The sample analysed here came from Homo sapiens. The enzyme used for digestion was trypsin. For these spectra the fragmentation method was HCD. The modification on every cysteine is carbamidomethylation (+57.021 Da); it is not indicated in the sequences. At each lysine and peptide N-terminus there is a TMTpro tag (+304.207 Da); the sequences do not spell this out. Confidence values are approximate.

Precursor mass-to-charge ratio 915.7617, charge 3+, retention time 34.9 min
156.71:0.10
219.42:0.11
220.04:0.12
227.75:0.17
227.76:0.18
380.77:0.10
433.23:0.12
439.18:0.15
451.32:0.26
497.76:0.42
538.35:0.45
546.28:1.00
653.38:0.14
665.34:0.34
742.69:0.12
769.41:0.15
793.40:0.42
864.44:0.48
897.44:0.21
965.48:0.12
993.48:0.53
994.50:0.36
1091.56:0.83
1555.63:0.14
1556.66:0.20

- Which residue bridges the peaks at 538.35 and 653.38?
  The distance between the peaks is 115.03, which fits the residue mass of aspartate (D), 115.03.

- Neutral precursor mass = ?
  Mass (neutral) 2744.263 Da, computed as (m/z − 1.00728) × 3.

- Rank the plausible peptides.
  1) GSSEQAESDNMDVPPEDDSK: 99%

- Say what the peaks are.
  439.18  internal PPED
451.32  y1
497.76  y6^2+
538.35  y2
546.28  y7^2+
653.38  y3
665.34  b4
793.40  b5
864.44  b6
965.48  a7
993.48  b7
994.50  y6
1091.56  y7

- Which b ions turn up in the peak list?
  b4, b5, b6 and b7.

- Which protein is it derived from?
  Interleukin enhancer-binding factor 3 (ILF3, Q12906), residues 55 to 74.

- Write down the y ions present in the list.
  y1, y2, y3, y6 and y7.